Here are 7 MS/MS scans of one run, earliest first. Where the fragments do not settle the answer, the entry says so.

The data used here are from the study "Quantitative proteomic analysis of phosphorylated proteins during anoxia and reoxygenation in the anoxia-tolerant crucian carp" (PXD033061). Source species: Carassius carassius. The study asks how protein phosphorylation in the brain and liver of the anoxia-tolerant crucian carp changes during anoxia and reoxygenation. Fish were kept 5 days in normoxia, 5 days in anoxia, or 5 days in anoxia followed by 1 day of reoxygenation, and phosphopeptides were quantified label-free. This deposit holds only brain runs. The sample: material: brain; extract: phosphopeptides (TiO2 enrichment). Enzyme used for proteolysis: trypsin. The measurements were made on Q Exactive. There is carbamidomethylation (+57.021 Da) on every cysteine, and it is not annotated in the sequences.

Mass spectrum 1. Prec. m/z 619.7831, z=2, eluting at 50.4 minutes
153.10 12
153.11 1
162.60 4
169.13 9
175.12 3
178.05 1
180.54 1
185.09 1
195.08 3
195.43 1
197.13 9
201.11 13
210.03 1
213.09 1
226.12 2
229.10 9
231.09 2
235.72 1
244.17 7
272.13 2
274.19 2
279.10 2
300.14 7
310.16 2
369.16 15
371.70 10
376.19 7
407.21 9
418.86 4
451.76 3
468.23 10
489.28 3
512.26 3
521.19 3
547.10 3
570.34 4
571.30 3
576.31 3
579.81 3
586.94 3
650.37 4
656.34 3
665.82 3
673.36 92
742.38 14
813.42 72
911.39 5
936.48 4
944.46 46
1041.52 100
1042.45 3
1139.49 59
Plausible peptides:
1) VPMAS[Phospho]PSLSNR [near certain]
Modified residues: phosphorylation on S5 | Formula: C48H84N15O19PS
Assignments:
  175.12 y1 +R
  376.19 y3 +SN
  489.28 y4 +L
  576.31 y5 +S
  673.36 y6 +P
  911.39 y8 +AS[Phospho]
  1042.45 y9 +M
  1139.49 y10 +P
  197.13 b2 +VP
  272.13 y2-NH3
  656.34 y6-NH3
  742.38 y7-H3PO4
  371.70 y7-H3PO4^2+
  813.42 y8-H3PO4
  407.21 y8-H3PO4^2+
  944.46 y9-H3PO4
  1041.52 y10-H3PO4
  310.16 b3-H2O
  468.23 b5-H3PO4
  169.13 a2
  185.09 int. PS
  201.11 int. PM-CO
  229.10 int. PM
  300.14 int. PMA

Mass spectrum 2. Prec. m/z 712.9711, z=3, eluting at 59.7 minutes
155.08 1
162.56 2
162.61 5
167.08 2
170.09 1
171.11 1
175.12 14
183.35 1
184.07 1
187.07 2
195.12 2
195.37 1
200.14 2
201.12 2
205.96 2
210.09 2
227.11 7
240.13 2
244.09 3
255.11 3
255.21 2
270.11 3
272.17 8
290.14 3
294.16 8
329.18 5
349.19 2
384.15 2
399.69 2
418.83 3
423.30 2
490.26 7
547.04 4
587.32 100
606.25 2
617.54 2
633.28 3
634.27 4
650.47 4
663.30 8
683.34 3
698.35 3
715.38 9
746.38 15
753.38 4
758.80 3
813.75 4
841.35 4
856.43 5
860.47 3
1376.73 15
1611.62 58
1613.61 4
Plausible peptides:
1) GGSAECLHTNS[Phospho]DLQPSLDR [toss-up]
2) GGS[Phospho]AECLHTNSDLQPSLDR [toss-up]
3) GGSAECLHT[Phospho]NSDLQPSLDR [long shot]
The doubt is over which residue is modified.
From protein: Regulating synaptic membrane exocytosis protein 1 isoform X1 (rims1b, A0A6P6JK95)
Assignments, taking the likeliest candidate:
  175.12 y1 +R
  290.14 y2 +D
  490.26 y4 +SL
  587.32 y5 +P
  294.16 y5^2+
  715.38 y6 +Q
  663.30 y11^2+
  698.35 y6-NH3
  349.19 y6-H2O^2+
  184.07 b3-H2O
  255.11 b4-H2O
  384.15 b5-H2O
  606.25 b12-H3PO4^2+
  201.12 int. SL

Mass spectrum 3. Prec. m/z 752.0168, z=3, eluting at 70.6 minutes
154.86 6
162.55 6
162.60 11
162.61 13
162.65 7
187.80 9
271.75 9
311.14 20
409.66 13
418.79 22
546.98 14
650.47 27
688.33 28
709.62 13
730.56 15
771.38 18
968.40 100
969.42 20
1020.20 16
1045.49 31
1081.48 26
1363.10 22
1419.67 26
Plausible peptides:
1) [Gln->pyro-Glu]-QAQQERDELQDEINNQANK [very likely]
Modified residues: cyclisation to pyroglutamate on the N-terminus | Formula: C90H144N30O38
Assignments:
  688.33 y6
  1045.49 y9 +DEI
  311.14 b3 +[Gln->pyro-Glu]-QAQ
  968.40 b8
  1081.48 b9 +L

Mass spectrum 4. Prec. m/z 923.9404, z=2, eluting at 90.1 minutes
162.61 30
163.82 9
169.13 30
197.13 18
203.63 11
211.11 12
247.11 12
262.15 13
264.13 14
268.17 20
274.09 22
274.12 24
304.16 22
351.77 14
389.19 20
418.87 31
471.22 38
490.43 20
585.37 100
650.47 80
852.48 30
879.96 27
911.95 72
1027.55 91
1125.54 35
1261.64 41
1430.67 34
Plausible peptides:
1) QYPVAYGTQSS[Phospho]PILSR [likely]
2) QYPVAYGTQS[Phospho]SPILSR [long shot]
The doubt is over which residue is modified.
From protein: Tensin-1 isoform X1 (tns1b, A0A6P6KLZ7)
Assignments, taking the likeliest candidate:
  262.15 y2 +SR
  585.37 y5 +PIL
  1125.54 y10
  389.19 b3 +QYP
  1027.55 y10-H3PO4
  1261.64 y12-H3PO4
  274.12 b2-H2O
  471.22 b4-NH3
  264.13 a2
  169.13 int. PV-CO
  197.13 int. PV
  268.17 int. PVA

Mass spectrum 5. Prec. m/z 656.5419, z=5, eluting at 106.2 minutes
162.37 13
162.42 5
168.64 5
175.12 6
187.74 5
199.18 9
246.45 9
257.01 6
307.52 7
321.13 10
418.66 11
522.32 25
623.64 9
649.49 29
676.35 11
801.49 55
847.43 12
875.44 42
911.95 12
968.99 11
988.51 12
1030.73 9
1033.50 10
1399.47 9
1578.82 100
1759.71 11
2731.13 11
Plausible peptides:
1) NRYEIAQILLENGADPNATDKLESTPLHR [very likely]
Modified residues: none | Formula: C141H228N42O48 | From protein: 26S proteasome non-ATPase regulatory subunit 10 (LOC113114187, A0A6P6QUF9)
Assignments:
  175.12 y1 +R
  522.32 y4 +PLH
  1578.82 y14
  847.43 y15^2+ +D
  676.35 b5
  875.44 b7 +AQ
  988.51 b8 +I
  1033.50 b19-H2O^2+

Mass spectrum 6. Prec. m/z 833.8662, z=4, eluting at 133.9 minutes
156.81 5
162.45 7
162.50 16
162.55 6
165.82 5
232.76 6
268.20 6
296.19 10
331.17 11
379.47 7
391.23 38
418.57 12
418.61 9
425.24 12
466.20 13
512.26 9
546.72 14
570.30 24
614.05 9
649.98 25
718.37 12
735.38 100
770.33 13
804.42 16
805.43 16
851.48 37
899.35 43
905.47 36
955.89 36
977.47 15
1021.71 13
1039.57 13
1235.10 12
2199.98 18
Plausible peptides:
1) SSRPSPVY[Phospho]MHTEDDDLMDSALTGNLEPFK [long shot]
2) SSRPS[Phospho]PVYMHTEDDDLMDSALTGNLEPFK [long shot]
The doubt is over which residue is modified.
Assignments, taking the likeliest candidate:
  391.23 y3 +PFK
  804.42 y7
  905.47 y8 +T
  331.17 b3 +SSR
  899.35 b15^2+
  955.89 b16^2+ +L

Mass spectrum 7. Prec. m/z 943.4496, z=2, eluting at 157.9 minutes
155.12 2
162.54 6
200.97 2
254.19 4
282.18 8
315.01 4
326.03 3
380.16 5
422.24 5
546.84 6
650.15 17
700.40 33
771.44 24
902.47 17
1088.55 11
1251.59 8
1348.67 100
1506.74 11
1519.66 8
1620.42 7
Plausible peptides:
1) S[Phospho]LVGTPYWMAPEVISR [very likely]
Modified residues: phosphorylation on S1 | Formula: C83H129N20O26PS
Assignments:
  700.40 y6
  771.44 y7 +A
  902.47 y8 +M
  1088.55 y9 +W
  1348.67 y11 +PY
  1506.74 y13 +GT
  380.16 b3 +S[Phospho]LV
  282.18 b3-H3PO4